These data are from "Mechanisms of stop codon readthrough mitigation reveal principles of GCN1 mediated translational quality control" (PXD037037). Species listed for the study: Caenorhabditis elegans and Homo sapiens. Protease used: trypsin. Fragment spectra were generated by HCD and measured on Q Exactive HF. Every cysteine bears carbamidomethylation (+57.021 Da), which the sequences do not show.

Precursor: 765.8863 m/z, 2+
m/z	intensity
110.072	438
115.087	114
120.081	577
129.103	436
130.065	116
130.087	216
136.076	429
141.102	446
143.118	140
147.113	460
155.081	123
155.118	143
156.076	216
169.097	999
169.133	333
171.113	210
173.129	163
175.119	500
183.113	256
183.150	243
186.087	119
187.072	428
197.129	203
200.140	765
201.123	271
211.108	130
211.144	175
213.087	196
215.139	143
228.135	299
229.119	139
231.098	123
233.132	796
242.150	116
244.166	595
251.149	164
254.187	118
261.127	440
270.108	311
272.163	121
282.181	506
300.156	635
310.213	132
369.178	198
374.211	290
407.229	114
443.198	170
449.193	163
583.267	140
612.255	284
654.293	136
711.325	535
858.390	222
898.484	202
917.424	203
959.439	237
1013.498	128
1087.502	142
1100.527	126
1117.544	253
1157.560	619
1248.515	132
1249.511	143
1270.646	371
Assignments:
233.132  a2+
1157.560  y10+
175.119  y1+
261.127  b2+
136.076  Y immonium
1270.646  y11+
374.211  b3+
197.129  b2-CH4SO+
898.484  y7+
310.213  b3-CH4SO+
1013.498  y8+
Best match: M(ox)LLGSDVNYYIAR (0.99)
Molecular formula: C68H107N17O21S
Monoisotopic mass: 1529.7548 Da
Mass error: +2.1 ppm
Bond coverage: 5 of 12
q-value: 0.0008
Taxon: Caenorhabditis elegans
Observed mass: 1529.758 Da
Order not fixed by the main ion series: M1-L2, G4-S5, V7-A12